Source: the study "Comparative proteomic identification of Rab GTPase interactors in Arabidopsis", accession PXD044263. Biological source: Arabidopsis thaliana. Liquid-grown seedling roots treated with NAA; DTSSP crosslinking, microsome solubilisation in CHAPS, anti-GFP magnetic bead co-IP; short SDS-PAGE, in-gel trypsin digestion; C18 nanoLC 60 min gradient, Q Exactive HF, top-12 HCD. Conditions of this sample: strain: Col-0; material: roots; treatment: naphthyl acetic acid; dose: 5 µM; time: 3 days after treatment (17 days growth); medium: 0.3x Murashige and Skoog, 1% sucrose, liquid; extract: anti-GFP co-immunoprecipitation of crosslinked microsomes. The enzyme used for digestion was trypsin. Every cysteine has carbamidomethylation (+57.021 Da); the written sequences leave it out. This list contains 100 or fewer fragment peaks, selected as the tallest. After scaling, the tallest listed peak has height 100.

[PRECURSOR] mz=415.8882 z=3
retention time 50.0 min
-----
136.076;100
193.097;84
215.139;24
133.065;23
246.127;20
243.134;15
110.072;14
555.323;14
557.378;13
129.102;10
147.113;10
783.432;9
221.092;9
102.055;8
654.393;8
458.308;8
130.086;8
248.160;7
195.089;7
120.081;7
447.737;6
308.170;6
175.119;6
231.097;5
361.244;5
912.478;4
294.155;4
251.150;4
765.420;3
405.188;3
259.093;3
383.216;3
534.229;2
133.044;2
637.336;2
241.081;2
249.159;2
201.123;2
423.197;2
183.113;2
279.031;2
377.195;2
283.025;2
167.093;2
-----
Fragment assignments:
102.06: imm. E
110.07: imm. H
129.10: y1-H2O
130.09: y1-NH3
136.08: imm. Y
147.11: y1
167.09: int GH-CO
193.10: a2
195.09: int GH
215.14: int LT
221.09: b2
231.10: int EE-CO
241.08: int EE-H2O
243.13: int LE
248.16: y2
251.15: int HL
259.09: int EE
294.16: int VGH
308.17: int GHL
361.24: y3
383.22: y7-H2O²⁺
423.20: int EVGH
447.74: y8-H2O²⁺
555.32: y5
654.39: y6
765.42: y7-H2O
783.43: y7
912.48: y8
Rank 1: GYLEEVGHLTK
Estimated probability: 99%
Modified residues: none | Explained intensity: 79% | Bonds covered: 8 of 10 | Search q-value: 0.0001 | Observed mass: 1244.643 Da | Order not shown by the fragments: G1-Y2, G7-H8